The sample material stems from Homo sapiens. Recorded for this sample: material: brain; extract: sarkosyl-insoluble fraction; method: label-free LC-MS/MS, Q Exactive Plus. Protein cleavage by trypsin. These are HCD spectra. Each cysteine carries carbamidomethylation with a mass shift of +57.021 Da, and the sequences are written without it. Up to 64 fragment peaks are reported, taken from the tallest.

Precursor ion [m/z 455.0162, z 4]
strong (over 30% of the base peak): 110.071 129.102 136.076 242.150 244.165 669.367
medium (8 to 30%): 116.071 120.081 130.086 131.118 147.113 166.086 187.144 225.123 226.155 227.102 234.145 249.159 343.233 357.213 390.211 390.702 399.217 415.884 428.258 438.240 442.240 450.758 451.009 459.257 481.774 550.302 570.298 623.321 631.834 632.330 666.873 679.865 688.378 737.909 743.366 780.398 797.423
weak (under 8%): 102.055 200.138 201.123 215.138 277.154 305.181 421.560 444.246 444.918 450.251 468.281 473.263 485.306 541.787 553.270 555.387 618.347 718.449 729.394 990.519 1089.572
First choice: KDIKPAATHHYLVVPK
How sure: secure
Mods: none
Monoisotopic mass: 1816.0359 Da
Mass error: -0.1 ppm
Backbone bonds with an ion: 11 of 15
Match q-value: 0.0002
Source protein: Adenosine 5'-monophosphoramidase HINT3 (HINT3, Q9NQE9)
Protein positions: 75-90
Protein's organism: Homo sapiens
Residues whose order the peaks leave open: K1-I3, T8-H9
Annotation: 129.10 y1-18, 244.17 y2, 110.07 Imm-H, 242.15 b7^3, 136.08 Imm-Y, 147.11 y1, 226.16 y2-18, 666.87 y12^2, 688.38 b12^2, 428.26 y7^2, 459.26 b12^3, 450.76 parent-17^4, 632.33 b11^2+i, 130.09 y1-17, 737.91 b13^2, 679.87 b12-17^2, 631.83 b11^2, 451.01 parent-17^4+i, 227.10 b2-17, 249.16 int. YL-28, 550.30 b10^2, 481.77 b9^2, 357.21 b3, 343.23 y3, 623.32 b11-17^2, 473.26 b9-17^2, 555.39 y5, 718.45 y6, 541.79 b10-17^2, 421.56 b11^3, 277.15 int. YL, 468.28 b4-17, 485.31 b4, 729.39 b13-17^2, 618.35 y11^2, 444.92 y12^3